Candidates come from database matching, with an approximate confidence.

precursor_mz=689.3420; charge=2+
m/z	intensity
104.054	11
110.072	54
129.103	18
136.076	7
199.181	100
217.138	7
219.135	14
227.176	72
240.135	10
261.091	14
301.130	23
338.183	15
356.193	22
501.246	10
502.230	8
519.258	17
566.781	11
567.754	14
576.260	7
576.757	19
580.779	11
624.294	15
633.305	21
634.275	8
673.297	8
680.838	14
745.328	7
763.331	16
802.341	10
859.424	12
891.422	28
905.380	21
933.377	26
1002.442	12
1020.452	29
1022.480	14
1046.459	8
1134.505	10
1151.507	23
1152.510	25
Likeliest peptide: LLMEKEDYHSL
Est. probability: 0.99
Other candidates: none found
Modified residues: none | Molecular formula: C61H96N14O20S | Precursor error: +3.5 ppm | Bonds covered: 6 of 10 | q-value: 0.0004 | Protein match: Tyrosinase (TYR, P14679) | Species: Homo sapiens | Order not shown by the fragments: M3-E4, E6-D7, S10-L11
Identified fragments:
219.14  y2
356.19  y3
519.26  y4
763.33  y6
891.42  y7
1151.51  y9
576.26  y9^2+
227.18  b2
859.42  b7
1022.48  b8
338.18  y3-H2O
501.25  y4-H2O
199.18  a2
261.09  internal ME
301.13  internal YH
104.05  immonium M
110.07  immonium H
136.08  immonium Y
1152.51  y9 iso1

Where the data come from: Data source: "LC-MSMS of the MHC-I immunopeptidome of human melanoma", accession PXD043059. Taxon: Homo sapiens. Sample details: extract: MHC class I immunoprecipitated peptides. Which protease was used? None; the peptides were measured undigested. For these measurements the instrument was orbitrap.